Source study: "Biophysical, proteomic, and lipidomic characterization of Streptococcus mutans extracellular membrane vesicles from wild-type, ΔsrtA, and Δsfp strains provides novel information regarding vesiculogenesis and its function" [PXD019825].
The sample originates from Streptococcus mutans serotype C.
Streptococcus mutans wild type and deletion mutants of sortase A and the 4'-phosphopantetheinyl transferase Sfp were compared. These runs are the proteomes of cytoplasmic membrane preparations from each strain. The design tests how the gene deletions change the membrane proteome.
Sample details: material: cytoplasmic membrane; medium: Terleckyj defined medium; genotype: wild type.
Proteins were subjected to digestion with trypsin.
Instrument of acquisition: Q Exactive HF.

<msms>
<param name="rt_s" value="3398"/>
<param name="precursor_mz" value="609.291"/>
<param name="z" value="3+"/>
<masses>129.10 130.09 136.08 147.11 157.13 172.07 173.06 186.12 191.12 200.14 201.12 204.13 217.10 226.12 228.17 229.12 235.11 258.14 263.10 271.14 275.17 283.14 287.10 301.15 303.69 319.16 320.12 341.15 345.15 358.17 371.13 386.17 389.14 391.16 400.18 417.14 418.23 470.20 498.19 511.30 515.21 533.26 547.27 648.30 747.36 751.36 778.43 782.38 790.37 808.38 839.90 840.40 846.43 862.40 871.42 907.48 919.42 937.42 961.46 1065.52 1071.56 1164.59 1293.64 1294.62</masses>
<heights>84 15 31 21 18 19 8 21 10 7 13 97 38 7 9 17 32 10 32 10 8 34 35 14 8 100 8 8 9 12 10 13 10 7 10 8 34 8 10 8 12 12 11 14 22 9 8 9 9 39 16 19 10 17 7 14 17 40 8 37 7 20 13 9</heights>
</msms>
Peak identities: y1 +K at 147.11, y2 +G at 204.13, y3 +N[+0.9840] at 319.16, y4 +V at 418.23, y5 +E at 547.27, y7 +GF at 751.36, y8 +G at 808.38, y9 +E at 937.42, y10 +K at 1065.52, y10^2+ at 533.26, y11 +V at 1164.59, y12 +E at 1293.64, y15^2+ +GNV at 782.38, y16^2+ +D at 839.90, b2 +FD at 263.10, b3 +G at 320.12, y1-18 at 129.10, y1-17 at 130.09, y2-18 at 186.12, y3-18 at 301.15, y8-18 at 790.37, y9-18 at 919.42, b4-17 at 417.14, a2 at 235.11, internal-GN at 172.07, internal-DG at 173.06, internal-VE-28 at 201.12, internal-VK at 228.17, internal-VE at 229.12, internal-KE at 258.14, internal-GNV at 271.14, internal-DGN at 287.10, internal-DGNV at 386.17, internal-EGGF at 391.16, internal-GNVE at 400.18, y16^2+ isotope at 840.40
Best candidate: FDGNVEVKEGGFEVN[+0.9840]GK, probability 99%
Mods: deamidation on N15
Monoisotopic mass: 1824.8530 Da
Bonds covered: 14 of 16
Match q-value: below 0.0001